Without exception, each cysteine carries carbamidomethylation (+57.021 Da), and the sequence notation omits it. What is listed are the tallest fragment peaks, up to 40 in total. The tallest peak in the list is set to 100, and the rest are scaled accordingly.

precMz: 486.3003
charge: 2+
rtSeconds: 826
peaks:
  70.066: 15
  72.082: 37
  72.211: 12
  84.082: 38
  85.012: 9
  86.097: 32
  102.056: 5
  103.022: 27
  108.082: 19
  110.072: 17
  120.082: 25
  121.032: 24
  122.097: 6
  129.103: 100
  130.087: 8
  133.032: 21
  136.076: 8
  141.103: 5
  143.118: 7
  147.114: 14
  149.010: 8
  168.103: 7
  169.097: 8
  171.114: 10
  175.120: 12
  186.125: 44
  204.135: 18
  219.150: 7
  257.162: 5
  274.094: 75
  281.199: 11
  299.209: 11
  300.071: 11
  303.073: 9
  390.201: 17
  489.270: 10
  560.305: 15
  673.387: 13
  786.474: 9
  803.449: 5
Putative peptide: GKIIAVGEGK
How sure: 99%
Modifications: none
Elemental formula: C43H78N12O13
Protein: Co-chaperonin GroES (groES, Q1PY42)
Neutral mass: 970.586 Da
Order not fixed by the main ion series: G1-K2, G7-E8
Peaks accounted for: 129.10 [y1-18] | 186.13 [b2] | 84.08 [Imm-K-17] | 72.08 [Imm-V] | 86.10 [Imm-L/I] | 204.14 [y2] | 390.20 [y4] | 560.31 [y6] | 147.11 [y1] | 673.39 [y7] | 281.20 [b3-18] | 299.21 [b3] | 489.27 [y5] | 786.47 [y8] | 169.10 [b2-17] | 130.09 [y1-17] | 102.06 [Imm-E]

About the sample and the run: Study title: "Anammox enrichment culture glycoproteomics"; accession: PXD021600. The study covers Candidatus Kuenenia stuttgartensis and Candidatus Brocadia sapporoensis. The sample: material: enrichment culture biomass. The peptides result from digestion with trypsin. The peptide ions were fragmented by HCD; the mass spectrometer was Q Exactive.